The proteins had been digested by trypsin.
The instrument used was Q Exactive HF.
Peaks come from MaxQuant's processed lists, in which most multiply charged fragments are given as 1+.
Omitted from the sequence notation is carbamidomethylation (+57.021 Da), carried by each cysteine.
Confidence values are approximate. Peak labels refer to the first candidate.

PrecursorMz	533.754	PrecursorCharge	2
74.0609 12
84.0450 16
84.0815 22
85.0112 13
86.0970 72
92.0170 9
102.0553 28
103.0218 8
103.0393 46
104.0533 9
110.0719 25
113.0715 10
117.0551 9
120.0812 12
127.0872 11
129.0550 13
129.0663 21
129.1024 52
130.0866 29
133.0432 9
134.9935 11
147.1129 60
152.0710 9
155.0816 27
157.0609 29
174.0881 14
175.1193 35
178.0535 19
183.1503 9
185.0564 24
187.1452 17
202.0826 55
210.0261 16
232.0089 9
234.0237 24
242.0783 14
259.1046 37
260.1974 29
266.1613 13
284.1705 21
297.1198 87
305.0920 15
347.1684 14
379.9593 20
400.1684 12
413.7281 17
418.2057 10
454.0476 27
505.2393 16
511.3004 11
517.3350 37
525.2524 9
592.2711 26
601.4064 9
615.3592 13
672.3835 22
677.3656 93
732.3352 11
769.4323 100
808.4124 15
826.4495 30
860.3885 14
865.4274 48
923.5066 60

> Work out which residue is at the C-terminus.
Lysine, symbol K.

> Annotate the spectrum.
84.0815 (K-NH3 immonium), 86.0970 (L/I immonium), 104.0533 (M immonium), 129.1024 (y1-H2O+), 130.0866 (y1-NH3+), 133.0432 (C(cam) immonium), 147.1129 (y1+), 174.0881 (a2+), 185.0564 (b2-NH3+), 202.0826 (b2+), 242.0783 (b3-NH3+), 259.1046 (b3+), 260.1974 (y2+), 305.0920 (internal CGS), 517.3350 (y5+), 677.3656 (y6+), 808.4124 (y7+), 865.4274 (y8+)

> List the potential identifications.
SNGMCGSIIK
Match confidence: 99%
Competing matches: nothing close